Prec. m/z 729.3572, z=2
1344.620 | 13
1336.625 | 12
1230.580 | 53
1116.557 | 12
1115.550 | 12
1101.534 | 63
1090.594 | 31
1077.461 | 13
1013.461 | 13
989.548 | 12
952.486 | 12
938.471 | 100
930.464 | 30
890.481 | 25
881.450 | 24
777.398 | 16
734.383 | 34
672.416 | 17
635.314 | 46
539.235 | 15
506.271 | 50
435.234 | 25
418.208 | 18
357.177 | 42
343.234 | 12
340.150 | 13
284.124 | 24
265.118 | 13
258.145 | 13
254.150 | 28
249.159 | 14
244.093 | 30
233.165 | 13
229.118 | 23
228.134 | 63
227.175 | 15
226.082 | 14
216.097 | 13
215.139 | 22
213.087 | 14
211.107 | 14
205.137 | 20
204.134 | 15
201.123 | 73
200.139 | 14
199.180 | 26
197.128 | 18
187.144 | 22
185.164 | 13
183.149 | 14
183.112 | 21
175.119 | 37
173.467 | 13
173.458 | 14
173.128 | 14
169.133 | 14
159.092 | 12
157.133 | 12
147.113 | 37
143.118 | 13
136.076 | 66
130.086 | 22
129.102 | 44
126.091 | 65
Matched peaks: y1 +R at 175.119, y3 +PY at 435.234, y4 +A at 506.271, y5 +E at 635.314, y6 +V at 734.383, y7 +F at 881.450, y8 +G at 938.471, y9 +Y at 1101.534, y10 +E at 1230.580, y11 +N at 1344.620, b2 +IN at 228.134, b3 +E at 357.177, y3-NH3 at 418.208, b2-NH3 at 211.107, b3-NH3 at 340.150, a2 at 200.139, VE-CO internal at 201.123, NE-CO internal at 216.097, NE-H2O internal at 226.082, VE internal at 229.118, NE internal at 244.093, Y immonium at 136.076
Shortlist: {"INEYGFVEAPYR": 0.99}
Modified residues: none
Theoretical neutral mass: 1456.6987 Da
Error: +0.8 ppm
Share of listed intensity explained: 51%
Observed mass: 1456.700 Da
Order taken from the database: P10-Y11

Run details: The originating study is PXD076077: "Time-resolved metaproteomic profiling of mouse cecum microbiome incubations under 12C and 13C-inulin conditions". Protein cleavage by trypsin. The instrument in this experiment was Orbitrap Fusion; ions were fragmented by HCD.